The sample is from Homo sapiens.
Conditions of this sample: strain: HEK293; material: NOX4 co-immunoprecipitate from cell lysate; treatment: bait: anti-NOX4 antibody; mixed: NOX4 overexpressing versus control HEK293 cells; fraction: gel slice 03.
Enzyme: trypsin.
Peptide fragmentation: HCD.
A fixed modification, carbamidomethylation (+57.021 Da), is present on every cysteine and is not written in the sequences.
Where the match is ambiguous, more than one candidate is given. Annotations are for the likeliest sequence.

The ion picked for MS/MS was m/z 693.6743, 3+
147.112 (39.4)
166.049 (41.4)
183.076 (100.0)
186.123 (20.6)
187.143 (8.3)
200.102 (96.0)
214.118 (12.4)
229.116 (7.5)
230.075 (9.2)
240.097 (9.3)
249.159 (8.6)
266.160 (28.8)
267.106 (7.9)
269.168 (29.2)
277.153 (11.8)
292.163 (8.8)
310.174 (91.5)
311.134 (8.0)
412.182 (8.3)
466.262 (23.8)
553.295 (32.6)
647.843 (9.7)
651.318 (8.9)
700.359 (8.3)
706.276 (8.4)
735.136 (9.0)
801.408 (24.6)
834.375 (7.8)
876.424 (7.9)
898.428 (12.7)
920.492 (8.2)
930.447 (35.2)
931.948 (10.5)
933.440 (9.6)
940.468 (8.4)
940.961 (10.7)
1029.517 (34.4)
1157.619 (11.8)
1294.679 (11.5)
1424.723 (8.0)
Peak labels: 147.11 y1+, 310.17 y2+, 466.26 y4+, 553.30 y5+, 277.15 y5++, 700.36 y6+, 801.41 y7+, 930.45 y8+, 1029.52 y9+, 1157.62 y10+, 1294.68 y11+, 647.84 y11++, 876.42 y15++, 940.47 y16++, 200.10 b2+, 292.16 y2-H2O+, 931.95 y16-NH3++, 183.08 b2-NH3+, 311.13 b3-NH3+, 186.12 internal NV-CO, 214.12 internal NV, 229.12 internal VE, 230.08 internal N[+0.9840]N, 266.16 internal HK, 267.11 internal EH
Hits:
* AQQN[+0.9840]NVEHKVETFSGVYK 0.50
* AQQNN[+0.9840]VEHKVETFSGVYK 0.40
* AQQ[+0.9840]NNVEHKVETFSGVYK 0.10
Protein match: Small ribosomal subunit protein eS7 (RPS7, P62081)
Organism: Homo sapiens